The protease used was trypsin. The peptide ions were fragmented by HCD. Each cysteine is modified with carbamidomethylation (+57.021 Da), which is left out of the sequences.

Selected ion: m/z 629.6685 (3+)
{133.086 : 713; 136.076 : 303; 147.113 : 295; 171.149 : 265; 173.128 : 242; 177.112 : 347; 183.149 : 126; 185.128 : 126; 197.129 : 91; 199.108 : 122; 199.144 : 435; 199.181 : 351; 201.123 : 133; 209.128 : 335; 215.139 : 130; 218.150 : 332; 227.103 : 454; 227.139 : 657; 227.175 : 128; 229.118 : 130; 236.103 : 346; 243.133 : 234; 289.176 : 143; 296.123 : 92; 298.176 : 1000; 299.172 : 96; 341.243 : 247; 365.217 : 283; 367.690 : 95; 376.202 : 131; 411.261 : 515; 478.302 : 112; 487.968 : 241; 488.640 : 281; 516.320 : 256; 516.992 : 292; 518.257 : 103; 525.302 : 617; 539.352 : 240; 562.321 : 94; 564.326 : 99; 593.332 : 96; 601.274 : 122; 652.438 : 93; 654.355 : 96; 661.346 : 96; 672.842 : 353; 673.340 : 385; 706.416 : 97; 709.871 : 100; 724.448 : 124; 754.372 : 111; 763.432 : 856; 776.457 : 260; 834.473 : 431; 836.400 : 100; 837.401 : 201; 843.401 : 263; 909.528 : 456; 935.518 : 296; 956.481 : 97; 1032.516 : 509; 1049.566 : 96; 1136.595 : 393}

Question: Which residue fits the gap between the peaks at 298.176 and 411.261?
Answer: The residue matching the gap of 113.085 is leucine or isoleucine (L/I), residue mass 113.084.

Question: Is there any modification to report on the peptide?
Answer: Yes - acetylation on the N-terminus.

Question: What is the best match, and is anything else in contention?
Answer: (ac)-LAALNPESNTAGLDIFAK
Est. probability: 0.99

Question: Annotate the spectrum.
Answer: {"y1": 147.113, "y2": 218.150, "y3": 365.217, "y4": 478.302, "y5": 593.332, "y6": 706.416, "y7": 763.432, "y8": 834.473, "y9": 935.518, "y10": 1049.566, "y11": 1136.595, "b2": 227.139, "b3": 298.176, "b4": 411.261, "b5": 525.302, "y2-NH3": 201.123, "y13-H2O 2+": 672.842, "y13-NH3 2+": 673.340, "b2-H2O": 209.128, "a2": 199.144, "internal AL": 185.128, "internal PE-CO": 199.108, "internal PE": 227.103, "internal LD": 229.118, "internal ALN": 299.172}

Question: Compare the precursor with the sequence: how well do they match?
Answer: Calculated m/z 629.6668 implies an error of +2.7 ppm.

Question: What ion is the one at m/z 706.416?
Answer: That peak, m/z 706.416, is y6: the last 6 residues (LDIFAK), charge 1+.

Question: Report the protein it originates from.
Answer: Chloride intracellular channel protein 1 (CLIC1, O00299), residues 96 to 113.

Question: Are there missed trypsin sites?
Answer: Missed cleavages: none.